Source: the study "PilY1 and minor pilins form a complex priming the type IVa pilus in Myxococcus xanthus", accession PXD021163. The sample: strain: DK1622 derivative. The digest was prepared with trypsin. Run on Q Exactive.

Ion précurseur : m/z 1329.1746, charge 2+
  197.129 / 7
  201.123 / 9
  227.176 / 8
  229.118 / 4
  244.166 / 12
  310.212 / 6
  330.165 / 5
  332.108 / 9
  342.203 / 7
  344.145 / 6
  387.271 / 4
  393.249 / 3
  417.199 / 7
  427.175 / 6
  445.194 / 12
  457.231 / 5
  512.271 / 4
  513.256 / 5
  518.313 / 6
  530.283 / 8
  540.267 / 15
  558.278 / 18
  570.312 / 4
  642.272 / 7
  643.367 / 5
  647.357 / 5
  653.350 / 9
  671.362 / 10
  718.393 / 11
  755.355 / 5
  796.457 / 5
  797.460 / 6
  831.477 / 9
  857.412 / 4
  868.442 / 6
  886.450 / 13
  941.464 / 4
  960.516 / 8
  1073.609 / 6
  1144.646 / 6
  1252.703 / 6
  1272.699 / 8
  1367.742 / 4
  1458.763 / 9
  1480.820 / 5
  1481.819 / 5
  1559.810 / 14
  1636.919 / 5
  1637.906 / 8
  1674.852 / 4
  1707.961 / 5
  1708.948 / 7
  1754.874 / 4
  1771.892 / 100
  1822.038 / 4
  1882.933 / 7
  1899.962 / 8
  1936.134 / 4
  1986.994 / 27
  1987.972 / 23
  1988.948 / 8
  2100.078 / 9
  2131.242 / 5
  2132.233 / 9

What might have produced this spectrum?
TDDLLLSQPDTGEQALEIAEMLVR 99%

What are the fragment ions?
{"y16": 1771.892, "y18": 1986.994, "b5": 558.278, "b5-H2O": 540.267, "y14": 1559.810, "b8": 886.450, "b4": 445.194, "y6": 718.393, "b6": 671.362, "internal LS": 201.123, "b3": 332.108, "y13": 1458.763, "b6-H2O": 653.350, "y19": 2100.078, "y7": 831.477, "y17": 1899.962, "a5": 530.283, "y11": 1272.699, "internal LL": 227.176, "y8": 960.516, "internal DLL": 342.203, "y17-NH3": 1882.933, "a4": 417.199, "b8-H2O": 868.442, "y9": 1073.609, "y10": 1144.646, "y4": 518.313, "internal DDL": 344.145, "internal DDLL": 457.231, "a6": 643.367, "y5": 647.357, "y16-NH3": 1754.874, "internal DL": 229.118, "y15": 1674.852, "y3": 387.271, "y17-H2O++": 941.464}

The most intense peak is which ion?
The signal at m/z 1771.892 is annotated y16: the last 16 residues (PDTGEQALEIAEMLVR), charge 1+.

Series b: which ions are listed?
b3, b4, b5, b6 and b8.